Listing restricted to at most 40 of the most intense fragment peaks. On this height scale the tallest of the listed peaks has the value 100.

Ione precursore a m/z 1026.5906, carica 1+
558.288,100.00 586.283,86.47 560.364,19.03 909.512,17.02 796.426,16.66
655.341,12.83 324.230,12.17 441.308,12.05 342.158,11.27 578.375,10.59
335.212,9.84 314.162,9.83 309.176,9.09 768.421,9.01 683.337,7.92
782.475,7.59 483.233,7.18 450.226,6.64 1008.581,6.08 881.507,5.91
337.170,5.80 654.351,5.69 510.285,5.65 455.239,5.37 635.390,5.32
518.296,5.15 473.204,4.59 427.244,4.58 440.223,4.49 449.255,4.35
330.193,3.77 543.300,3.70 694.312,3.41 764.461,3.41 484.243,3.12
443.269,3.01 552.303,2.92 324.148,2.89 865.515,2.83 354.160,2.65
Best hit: MLFGHPLLV
Estimated probability: 0.99
Could also be: none
Modified residues: none; Chemical formula: C50H79N11O10S; Monoisotopic mass: 1025.5732 Da; Precursor error: +9.9 ppm; Share of listed intensity explained: 71%; Cleavages seen: 7 of 8; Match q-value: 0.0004; From protein: Ubiquitin carboxyl-terminal hydrolase 11 (USP11, P51784); Neutral mass: 1025.583 Da; Order not shown by the fragments: M1-L2
Labelled peaks: {"324.230": "int(PLL)", "342.158": "int(FGH)", "441.308": "y4", "455.239": "int(LFGH)", "558.288": "a5", "578.375": "y5", "586.283": "b5", "635.390": "y6", "655.341": "a6", "683.337": "b6", "768.421": "a7", "782.475": "y7", "796.426": "b7", "881.507": "a8", "909.512": "b8", "1008.581": "precursor-H2O"}

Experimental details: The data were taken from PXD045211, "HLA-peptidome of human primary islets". The material is from Homo sapiens. Experimental condition: material: pancreatic islets; clinical group: non-diabetic donor; treatment: none (untreated); extract: HLA class I-bound peptides (W6/32 immunoprecipitation). No enzymatic digestion preceded the measurement of these peptides. What were the spectra measured on? timsTOF SCP.